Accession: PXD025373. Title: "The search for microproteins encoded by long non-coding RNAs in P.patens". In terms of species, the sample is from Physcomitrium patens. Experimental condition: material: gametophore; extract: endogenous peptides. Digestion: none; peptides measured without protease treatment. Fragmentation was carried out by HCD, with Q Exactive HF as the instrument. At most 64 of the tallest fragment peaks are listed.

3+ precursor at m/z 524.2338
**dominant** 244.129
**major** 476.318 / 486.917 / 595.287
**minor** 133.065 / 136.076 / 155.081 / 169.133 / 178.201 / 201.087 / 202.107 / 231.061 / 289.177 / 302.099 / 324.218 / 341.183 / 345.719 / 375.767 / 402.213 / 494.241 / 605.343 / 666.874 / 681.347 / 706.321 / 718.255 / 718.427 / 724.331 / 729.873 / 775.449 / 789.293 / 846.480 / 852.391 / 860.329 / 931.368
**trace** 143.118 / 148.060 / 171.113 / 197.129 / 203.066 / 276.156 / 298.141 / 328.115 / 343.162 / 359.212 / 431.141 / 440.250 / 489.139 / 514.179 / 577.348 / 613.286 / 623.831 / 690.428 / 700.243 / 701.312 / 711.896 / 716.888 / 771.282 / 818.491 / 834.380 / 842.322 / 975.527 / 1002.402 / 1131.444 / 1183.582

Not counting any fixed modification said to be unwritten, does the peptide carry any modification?
No reportable modification.

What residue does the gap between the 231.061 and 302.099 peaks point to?
Delta = 71.038; match: alanine (A) (residue mass 71.037).

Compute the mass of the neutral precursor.
First m/z − 1.00728, then × 3: 1569.680 Da.

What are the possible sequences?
{"DDAETDAAAAAEPVPGA": "confident, 99%"}

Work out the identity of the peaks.
244.129  y3 +PGA
440.250  y5 +PV
231.061  b2 +DD
302.099  b3 +A
431.141  b4 +E
718.255  b7 +TDA
789.293  b8 +A
860.329  b9 +A
931.368  b10 +A
1002.402  b11 +A
1131.444  b12 +E
514.179  b5-H2O
700.243  b7-H2O
771.282  b8-H2O
842.322  b9-H2O
203.066  a2
298.141  internal AEP
343.162  internal AAAE

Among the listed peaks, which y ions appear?
y3 and y5.

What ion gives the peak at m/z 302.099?
mz=302.099; ion=b3; description=the first 3 residues (DDA), charge 1+

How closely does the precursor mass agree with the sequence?
The calculated m/z equals 524.2338; accordingly, the error equals +0.1 ppm.

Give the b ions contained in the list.
b2, b3, b4, b7, b8, b9, b10, b11 and b12.